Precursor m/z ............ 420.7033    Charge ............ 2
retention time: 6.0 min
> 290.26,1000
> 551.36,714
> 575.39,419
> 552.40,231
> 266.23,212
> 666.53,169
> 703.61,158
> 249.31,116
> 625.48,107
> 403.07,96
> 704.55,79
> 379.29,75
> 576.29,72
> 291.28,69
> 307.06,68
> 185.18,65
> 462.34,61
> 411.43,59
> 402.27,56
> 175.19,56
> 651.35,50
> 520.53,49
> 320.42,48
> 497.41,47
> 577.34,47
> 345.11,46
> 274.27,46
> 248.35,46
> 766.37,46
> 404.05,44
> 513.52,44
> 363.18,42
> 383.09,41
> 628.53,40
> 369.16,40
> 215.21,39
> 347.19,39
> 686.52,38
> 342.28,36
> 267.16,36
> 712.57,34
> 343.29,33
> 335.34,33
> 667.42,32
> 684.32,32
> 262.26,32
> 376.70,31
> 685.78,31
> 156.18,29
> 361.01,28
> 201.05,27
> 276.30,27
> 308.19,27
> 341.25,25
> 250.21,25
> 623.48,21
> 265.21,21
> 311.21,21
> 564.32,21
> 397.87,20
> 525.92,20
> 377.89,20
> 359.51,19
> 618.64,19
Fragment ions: [(290.26, "y2"), (551.36, "b5"), (575.39, "y5"), (552.40, "b5+i"), (266.23, "b2"), (666.53, "b6"), (703.61, "y6"), (249.31, "b2-NH3"), (704.55, "y6+i"), (379.29, "b3"), (576.29, "y5+i"), (462.34, "y4"), (175.19, "y1"), (667.42, "b6+i")]
Peptide: HQLGDDR
Probability correct: 95%
Close rivals: -
Monoisotopic mass: 839.3886 Da
Mass error: +4.1 ppm
Bonds covered: 5 of 6
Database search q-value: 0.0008
Neutral mass: 839.392 Da

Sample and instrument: The sample material stems from Bombyx mori. Digestion was done with trypsin. The fragmentation method was CID, and the measurements were made on LTQ Orbitrap Velos. Fragment m/z values are accurate only to about 0.5.